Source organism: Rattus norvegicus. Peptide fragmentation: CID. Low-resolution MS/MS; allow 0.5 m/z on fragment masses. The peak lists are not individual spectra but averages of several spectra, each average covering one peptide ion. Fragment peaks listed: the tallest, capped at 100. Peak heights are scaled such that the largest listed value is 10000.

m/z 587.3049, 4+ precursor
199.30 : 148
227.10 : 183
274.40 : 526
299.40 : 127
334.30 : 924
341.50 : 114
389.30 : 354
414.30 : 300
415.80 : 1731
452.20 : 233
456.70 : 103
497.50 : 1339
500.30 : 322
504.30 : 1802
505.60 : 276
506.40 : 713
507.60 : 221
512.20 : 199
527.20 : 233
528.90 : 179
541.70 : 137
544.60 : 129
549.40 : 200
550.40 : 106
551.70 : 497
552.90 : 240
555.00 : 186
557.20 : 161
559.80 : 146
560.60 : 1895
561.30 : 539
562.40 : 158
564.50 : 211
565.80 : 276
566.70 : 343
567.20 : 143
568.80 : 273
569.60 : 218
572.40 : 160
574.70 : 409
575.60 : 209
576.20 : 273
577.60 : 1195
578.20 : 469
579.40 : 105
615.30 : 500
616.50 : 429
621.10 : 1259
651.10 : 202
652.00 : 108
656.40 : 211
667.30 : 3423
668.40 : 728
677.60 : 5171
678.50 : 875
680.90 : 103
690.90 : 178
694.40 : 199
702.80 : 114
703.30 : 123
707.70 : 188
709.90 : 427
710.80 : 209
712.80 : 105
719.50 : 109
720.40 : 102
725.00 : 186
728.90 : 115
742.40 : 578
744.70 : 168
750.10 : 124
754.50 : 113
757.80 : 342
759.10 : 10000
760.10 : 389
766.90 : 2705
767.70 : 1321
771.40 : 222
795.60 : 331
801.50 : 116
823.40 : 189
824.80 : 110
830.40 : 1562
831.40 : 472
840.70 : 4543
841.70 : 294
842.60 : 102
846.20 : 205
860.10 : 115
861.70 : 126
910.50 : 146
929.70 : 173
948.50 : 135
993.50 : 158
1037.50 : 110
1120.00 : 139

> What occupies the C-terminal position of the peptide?
R, that is, arginine.

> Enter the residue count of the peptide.
Residues: 19.

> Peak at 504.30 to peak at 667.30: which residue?
Here the gap is 163.00, a match for tyrosine (Y) with its residue mass of 163.06.

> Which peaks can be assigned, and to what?
274.40 [y2+] | 389.30 [y3+] | 504.30 [y4+] | 667.30 [y5+] | 334.30 [y5++] | 830.40 [y6+] | 415.80 [y6++] | 497.50 [y7++] | 846.20 [y13++] | 414.30 [b4+] | 656.40 [b6+] | 771.40 [b7+] | 621.10 [b11++] | 677.60 [b12++] | 759.10 [b13++] | 840.70 [b14++] | 668.40 [y5+ M+1] | 831.40 [y6+ M+1]

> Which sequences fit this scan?
RSAVLEDDKLLLYYYDDVR
P(correct): 0.99